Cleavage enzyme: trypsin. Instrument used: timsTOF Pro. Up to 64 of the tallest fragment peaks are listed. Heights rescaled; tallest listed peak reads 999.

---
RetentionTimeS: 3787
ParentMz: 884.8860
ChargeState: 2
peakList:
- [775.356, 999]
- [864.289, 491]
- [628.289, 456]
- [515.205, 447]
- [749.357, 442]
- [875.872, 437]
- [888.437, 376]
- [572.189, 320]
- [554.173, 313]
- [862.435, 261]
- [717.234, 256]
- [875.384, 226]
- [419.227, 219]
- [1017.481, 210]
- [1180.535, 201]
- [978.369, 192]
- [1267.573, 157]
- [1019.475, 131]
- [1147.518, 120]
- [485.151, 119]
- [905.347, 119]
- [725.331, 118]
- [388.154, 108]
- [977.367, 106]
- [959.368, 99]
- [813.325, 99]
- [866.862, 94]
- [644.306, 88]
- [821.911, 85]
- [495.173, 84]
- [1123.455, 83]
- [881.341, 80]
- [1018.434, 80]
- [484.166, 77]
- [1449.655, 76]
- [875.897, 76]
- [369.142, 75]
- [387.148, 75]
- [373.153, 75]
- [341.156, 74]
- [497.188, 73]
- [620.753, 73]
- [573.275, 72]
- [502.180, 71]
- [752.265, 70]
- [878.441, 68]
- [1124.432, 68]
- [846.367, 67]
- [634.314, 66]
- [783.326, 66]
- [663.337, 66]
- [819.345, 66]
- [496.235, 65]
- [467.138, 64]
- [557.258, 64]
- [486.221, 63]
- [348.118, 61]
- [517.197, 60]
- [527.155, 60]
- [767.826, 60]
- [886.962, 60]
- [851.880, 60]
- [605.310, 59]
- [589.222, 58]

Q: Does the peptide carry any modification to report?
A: Yes, the peptide has propionamide on C11.

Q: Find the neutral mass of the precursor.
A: A neutral mass of 1767.757 Da follows from (m/z − 1.00728) × 2.

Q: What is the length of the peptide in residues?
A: 14 residues long.

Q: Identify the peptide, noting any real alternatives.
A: QEEDSYEIFIC[Propionamide]HAN, probability 0.99

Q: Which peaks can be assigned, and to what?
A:
| m/z | ion |
|---|---|
| 775.356 | y6+ |
| 864.289 | b7-NH3+ |
| 628.289 | y5+ |
| 515.205 | y4+ |
| 875.872 | parent-H2O++ |
| 888.437 | y7+ |
| 572.189 | b5-NH3+ |
| 1017.481 | y8+ |
| 1180.535 | y9+ |
| 1267.573 | y10+ |
| 485.151 | b4-NH3+ |
| 977.367 | b8-NH3+ |
| 495.173 | EDSY internal |
| 1123.455 | b9-H2O+ |
| 484.166 | b4-H2O+ |
| 369.142 | b3-H2O+ |
| 387.148 | b3+ |
| 341.156 | y3+ |
| 497.188 | y4-H2O+ |
| 502.180 | b4+ |
| 752.265 | b6+ |
| 1124.432 | b9-NH3+ |
| 783.326 | b12++ |
| 496.235 | IC[Propionamide]HA internal |

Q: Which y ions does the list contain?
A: y3, y4, y5, y6, y7, y8, y9 and y10.

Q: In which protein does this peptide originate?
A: Serine/threonine-protein phosphatase PGAM5, mitochondrial (PGAM5, Q96HS1), residues 219 to 232.

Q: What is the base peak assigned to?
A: It is y6+ at m/z 775.356: the last 6 residues (FICHAN), charge 1+.